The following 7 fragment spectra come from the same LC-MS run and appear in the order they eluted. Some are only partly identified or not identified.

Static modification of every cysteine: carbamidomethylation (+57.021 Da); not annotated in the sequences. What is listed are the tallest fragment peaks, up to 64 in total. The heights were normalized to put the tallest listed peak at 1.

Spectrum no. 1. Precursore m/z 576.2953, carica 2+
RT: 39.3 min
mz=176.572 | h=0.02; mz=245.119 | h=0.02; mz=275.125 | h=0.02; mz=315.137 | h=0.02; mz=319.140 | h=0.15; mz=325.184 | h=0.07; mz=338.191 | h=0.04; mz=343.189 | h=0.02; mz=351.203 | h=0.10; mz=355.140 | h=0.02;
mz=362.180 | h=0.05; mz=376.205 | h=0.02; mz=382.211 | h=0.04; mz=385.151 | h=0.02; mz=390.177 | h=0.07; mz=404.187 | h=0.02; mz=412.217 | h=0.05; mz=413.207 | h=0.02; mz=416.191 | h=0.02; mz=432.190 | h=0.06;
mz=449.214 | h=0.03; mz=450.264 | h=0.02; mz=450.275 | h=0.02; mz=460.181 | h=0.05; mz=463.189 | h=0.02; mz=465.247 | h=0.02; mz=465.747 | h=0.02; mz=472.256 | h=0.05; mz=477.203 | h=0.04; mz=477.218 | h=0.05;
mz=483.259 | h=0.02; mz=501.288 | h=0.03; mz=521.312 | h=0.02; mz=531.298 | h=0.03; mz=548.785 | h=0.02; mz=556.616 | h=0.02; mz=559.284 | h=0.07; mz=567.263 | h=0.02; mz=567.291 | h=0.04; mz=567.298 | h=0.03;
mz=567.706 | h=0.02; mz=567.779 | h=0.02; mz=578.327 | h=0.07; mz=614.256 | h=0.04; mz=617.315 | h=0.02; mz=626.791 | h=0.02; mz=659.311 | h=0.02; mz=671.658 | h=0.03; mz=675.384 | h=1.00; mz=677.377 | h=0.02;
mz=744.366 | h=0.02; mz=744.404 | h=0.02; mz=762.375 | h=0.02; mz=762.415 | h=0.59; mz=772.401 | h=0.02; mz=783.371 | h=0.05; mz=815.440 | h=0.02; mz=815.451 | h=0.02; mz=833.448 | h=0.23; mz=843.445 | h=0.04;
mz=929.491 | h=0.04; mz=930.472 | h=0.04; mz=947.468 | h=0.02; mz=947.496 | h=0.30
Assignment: GFNASPGAVFGK
Confidence: 99%
Other possibilities: none
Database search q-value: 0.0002
Matched peaks:
m/z 675.38: y7+
m/z 762.42: y8+
m/z 947.50: y10+
m/z 833.45: y9+
m/z 319.14: b3+
m/z 351.20: y3+
m/z 390.18: b4+
m/z 578.33: y6+
m/z 362.18: a4+
m/z 460.18: b5-NH3+
m/z 472.26: internal PGAVF
m/z 783.37: b9-H2O+
m/z 477.20: b5+
m/z 567.29: parent-H2O++
m/z 929.49: y10-H2O+
m/z 338.19: y7++
m/z 614.26: b7-NH3+
m/z 930.47: y10-NH3+
m/z 449.21: a5+
m/z 465.75: y10-NH3++
m/z 465.25: y10-H2O++
m/z 744.40: y8-H2O+
m/z 567.78: parent-NH3++
m/z 521.31: y5+
m/z 450.28: y4+
m/z 815.44: y9-H2O+

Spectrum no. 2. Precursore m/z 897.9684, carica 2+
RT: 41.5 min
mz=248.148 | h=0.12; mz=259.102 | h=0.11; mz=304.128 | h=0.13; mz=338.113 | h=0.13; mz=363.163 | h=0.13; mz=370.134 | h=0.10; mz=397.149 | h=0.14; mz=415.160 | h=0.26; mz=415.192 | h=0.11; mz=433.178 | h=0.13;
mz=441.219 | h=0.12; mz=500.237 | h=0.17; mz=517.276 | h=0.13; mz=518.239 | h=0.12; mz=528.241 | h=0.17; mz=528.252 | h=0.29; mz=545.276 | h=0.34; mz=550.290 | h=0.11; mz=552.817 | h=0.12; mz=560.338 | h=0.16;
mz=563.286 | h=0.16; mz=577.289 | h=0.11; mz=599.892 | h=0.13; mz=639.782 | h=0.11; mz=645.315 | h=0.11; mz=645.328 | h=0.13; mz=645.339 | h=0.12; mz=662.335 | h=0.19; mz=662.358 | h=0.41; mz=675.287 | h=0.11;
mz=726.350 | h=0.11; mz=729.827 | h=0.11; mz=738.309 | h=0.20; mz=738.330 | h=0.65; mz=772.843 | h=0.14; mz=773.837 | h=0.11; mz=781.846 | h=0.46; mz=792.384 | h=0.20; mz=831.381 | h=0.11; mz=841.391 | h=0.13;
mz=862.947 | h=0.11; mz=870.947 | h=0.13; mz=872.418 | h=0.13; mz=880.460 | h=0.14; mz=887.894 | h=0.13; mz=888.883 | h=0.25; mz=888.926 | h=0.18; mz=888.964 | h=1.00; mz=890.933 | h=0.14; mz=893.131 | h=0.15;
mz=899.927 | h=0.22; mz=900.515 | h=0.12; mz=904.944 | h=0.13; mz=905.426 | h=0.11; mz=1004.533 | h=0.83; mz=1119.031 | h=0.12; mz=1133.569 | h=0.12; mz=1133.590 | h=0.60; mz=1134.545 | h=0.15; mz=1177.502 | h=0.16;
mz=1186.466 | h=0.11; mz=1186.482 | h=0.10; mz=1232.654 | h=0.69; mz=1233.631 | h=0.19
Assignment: QFSSIVETTNQTLQAK
Confidence: 90%
Other possibilities: none
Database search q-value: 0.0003
Matched peaks:
m/z 888.96: parent-H2O++
m/z 1004.53: y9+
m/z 1232.65: y11+
m/z 1133.59: y10+
m/z 662.36: b6+
m/z 545.28: b5-H2O+
m/z 563.29: b5+
m/z 560.34: y5+
m/z 433.18: b4-NH3+
m/z 363.16: b3+
m/z 645.33: b6-NH3+

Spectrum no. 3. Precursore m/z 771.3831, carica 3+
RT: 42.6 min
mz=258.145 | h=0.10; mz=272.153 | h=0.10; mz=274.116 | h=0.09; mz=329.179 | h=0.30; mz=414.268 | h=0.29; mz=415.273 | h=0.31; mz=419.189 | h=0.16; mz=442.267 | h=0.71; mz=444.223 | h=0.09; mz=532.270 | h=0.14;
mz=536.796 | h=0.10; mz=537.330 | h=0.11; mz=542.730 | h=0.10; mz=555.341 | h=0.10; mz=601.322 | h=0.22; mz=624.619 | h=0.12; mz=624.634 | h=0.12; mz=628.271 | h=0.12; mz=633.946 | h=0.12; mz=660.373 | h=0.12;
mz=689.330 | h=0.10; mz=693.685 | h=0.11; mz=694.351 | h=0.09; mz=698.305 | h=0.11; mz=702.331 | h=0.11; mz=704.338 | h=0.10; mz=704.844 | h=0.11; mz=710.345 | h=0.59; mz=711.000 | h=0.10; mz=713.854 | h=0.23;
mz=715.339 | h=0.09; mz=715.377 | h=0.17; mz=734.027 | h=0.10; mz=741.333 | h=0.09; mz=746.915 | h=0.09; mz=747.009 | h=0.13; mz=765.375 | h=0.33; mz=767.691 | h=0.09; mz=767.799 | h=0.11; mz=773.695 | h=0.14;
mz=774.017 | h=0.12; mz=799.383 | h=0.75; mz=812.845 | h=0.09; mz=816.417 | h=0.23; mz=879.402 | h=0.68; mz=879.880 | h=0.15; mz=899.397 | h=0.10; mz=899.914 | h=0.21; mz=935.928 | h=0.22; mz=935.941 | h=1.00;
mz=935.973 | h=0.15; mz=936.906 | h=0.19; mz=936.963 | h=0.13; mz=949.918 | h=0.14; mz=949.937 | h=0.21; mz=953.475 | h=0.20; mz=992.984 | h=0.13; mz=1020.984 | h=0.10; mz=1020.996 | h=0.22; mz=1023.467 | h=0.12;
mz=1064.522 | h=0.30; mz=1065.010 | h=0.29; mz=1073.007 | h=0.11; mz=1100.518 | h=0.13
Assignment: LASGILCGNPTFQHGGTPELDK
Confidence: 90%
Other possibilities: none
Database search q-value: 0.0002
Matched peaks:
m/z 935.94: y17++
m/z 799.38: y15++
m/z 442.27: b5+
m/z 879.40: y16++
m/z 765.38: parent-H2O+++
m/z 329.18: b4+
m/z 1064.52: y20++
m/z 713.85: y13++
m/z 816.42: y8+
m/z 601.32: y5+
m/z 1021.00: y19++
m/z 953.48: y9+
m/z 715.38: b7+
m/z 532.27: y10-H2O++
m/z 704.84: y13-H2O++
m/z 537.33: b6-H2O+
m/z 555.34: b6+
m/z 258.15: internal SGI

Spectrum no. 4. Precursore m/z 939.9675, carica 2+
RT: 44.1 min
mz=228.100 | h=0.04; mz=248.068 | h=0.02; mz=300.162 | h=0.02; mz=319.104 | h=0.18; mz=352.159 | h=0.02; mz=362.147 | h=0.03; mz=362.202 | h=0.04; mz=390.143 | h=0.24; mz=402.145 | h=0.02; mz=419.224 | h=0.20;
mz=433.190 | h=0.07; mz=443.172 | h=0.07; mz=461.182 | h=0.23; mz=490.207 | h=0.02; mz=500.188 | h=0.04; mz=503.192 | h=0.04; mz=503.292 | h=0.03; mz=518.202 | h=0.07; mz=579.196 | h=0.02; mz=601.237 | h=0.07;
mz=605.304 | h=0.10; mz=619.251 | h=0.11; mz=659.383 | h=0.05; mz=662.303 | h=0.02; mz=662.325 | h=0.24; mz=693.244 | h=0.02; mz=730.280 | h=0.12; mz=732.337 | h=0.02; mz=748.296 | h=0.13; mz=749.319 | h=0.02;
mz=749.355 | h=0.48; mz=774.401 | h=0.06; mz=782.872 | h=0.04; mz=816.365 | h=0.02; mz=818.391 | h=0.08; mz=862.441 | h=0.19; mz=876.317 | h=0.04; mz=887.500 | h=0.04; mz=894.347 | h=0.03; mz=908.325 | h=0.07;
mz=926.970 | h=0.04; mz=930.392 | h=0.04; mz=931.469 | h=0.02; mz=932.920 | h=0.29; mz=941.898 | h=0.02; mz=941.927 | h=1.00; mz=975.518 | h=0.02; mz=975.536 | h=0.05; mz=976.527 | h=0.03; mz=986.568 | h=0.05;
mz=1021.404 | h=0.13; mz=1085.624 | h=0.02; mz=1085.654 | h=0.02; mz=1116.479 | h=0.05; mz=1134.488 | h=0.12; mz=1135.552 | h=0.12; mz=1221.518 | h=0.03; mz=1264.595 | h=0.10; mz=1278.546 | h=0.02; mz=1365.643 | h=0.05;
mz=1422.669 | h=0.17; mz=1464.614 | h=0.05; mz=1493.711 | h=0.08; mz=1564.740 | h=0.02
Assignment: MDSNMNTVVIDGVVTQR
Confidence: 90%
Other possibilities: none
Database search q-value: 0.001
Matched peaks:
m/z 774.40: y7+
m/z 986.57: y9+
m/z 659.38: y6+
m/z 876.32: b8-NH3+
m/z 887.50: y8+
m/z 503.29: y4+
m/z 579.20: b5+
m/z 1085.62: y10+
m/z 693.24: b6+

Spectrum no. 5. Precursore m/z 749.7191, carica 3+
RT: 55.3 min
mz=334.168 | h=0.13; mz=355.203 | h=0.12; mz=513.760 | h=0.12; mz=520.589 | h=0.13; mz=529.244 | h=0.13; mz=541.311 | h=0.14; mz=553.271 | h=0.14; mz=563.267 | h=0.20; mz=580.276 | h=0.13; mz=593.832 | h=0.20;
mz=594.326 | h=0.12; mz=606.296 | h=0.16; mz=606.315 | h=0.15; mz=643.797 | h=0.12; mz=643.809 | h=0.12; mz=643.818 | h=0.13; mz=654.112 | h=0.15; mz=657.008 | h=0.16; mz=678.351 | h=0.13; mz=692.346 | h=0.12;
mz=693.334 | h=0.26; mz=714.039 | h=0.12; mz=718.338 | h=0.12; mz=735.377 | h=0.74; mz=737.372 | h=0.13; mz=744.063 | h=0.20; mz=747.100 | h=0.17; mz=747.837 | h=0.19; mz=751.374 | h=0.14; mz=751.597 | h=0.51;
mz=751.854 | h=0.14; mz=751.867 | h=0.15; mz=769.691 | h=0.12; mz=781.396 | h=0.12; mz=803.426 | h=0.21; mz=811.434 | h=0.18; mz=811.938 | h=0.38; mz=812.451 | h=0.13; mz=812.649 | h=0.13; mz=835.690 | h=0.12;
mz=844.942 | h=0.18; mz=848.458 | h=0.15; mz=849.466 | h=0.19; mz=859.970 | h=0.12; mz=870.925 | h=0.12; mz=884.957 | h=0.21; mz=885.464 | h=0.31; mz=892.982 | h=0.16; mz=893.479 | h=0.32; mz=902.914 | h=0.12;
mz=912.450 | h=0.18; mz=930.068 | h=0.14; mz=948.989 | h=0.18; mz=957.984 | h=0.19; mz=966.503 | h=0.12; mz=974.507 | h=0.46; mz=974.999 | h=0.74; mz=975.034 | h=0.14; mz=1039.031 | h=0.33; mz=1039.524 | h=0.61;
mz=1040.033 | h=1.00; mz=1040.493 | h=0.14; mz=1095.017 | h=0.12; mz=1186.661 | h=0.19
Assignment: AVEYYNAHLPQILGGMTLEK
Confidence: 90%
Other possibilities: none
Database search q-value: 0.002
Matched peaks:
m/z 1040.03: y18++ 13C2
m/z 735.38: y7+
m/z 1039.52: y18++ 13C
m/z 974.51: y17++
m/z 1039.03: y18++
m/z 893.48: y16++ 13C
m/z 593.83: y11++
m/z 744.06: parent-NH3+++
m/z 1186.66: y11+
m/z 811.43: y15++
m/z 892.98: y16++
m/z 848.46: y8+
m/z 678.35: y6+
m/z 718.34: y7-NH3+
m/z 643.81: b11++
m/z 870.93: b16-NH3++

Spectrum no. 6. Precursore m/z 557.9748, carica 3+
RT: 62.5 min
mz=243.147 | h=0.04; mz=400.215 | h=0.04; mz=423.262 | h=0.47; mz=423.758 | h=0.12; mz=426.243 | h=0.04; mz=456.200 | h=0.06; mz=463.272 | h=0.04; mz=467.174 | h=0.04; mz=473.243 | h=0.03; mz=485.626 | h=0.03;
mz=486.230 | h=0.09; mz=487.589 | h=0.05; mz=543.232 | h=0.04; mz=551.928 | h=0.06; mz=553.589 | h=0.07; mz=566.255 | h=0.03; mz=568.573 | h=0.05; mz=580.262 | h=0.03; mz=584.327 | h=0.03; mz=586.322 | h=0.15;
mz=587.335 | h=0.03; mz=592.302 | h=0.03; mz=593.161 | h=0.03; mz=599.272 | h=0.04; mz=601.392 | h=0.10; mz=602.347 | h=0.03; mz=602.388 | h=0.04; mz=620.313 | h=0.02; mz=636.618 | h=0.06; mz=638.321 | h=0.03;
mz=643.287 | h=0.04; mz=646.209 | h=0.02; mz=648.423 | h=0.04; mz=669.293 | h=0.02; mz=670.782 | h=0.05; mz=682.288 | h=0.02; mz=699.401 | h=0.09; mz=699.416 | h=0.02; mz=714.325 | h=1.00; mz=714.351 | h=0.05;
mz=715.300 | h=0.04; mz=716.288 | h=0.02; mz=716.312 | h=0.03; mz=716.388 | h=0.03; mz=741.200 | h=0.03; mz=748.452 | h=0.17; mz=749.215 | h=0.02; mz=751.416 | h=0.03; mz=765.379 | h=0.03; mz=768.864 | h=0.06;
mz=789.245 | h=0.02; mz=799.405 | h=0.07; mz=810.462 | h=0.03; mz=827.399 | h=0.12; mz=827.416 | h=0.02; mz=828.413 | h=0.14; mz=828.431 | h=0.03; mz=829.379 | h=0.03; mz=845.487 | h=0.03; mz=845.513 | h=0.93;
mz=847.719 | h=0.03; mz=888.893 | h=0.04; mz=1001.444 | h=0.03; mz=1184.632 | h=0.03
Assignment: KNDGAPMIPFIDILK
Confidence: 99%
Other possibilities: none
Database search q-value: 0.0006
Matched peaks:
m/z 714.33: b7+
m/z 845.51: y7+
m/z 423.26: y7++
m/z 748.45: y6+
m/z 586.32: internal PFIDI
m/z 601.39: y5+
m/z 486.23: b5+
m/z 243.15: b2+
m/z 566.26: b6-NH3+
m/z 473.24: internal PFID
m/z 1184.63: b11+
m/z 827.42: b8+

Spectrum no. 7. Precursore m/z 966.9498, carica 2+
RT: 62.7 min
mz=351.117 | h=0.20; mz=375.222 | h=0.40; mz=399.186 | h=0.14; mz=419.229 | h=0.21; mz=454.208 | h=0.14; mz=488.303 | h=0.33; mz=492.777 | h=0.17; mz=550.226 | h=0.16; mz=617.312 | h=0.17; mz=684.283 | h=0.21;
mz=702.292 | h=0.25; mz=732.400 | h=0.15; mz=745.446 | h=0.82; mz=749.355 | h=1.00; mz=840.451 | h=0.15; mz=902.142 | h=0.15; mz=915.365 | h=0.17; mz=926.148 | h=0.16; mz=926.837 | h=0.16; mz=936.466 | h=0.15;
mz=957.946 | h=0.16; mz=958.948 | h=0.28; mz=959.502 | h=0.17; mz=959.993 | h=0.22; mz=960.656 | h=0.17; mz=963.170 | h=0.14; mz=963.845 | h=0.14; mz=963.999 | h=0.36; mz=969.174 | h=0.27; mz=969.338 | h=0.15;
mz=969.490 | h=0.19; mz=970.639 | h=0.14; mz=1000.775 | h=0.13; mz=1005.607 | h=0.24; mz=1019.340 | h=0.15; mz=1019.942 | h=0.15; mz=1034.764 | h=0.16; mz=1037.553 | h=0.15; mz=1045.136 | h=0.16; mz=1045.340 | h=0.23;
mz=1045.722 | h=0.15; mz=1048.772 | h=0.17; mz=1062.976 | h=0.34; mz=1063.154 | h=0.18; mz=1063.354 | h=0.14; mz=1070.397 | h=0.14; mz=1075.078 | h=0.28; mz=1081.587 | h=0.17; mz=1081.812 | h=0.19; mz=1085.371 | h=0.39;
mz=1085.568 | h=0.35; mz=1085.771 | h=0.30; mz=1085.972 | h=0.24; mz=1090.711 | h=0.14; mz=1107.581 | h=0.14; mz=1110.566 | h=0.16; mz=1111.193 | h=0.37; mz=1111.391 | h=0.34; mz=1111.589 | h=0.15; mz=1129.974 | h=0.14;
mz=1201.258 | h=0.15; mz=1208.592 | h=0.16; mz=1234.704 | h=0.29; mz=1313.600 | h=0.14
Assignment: YVEEVGAMNMMFVLDGK
Confidence: 60%
Other possibilities: another sequence or form (confidence 40%)
Matched peaks:
m/z 957.95: parent-H2O++
m/z 1313.60: y12+

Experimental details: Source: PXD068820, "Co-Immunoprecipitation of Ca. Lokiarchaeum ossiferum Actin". The sample under study is from Candidatus Lokiarchaeum ossiferum. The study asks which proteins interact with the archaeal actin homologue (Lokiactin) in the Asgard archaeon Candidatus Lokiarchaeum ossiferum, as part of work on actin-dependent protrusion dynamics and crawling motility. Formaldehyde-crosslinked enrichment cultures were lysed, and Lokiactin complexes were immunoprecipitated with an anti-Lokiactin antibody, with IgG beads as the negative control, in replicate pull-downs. Sample details: material: formaldehyde-crosslinked cell lysate; treatment: anti-Lokiactin antibody pull-down; extract: immunoprecipitation, on-bead digest. Protease used: trypsin. MS/MS acquired on timsTOF HT.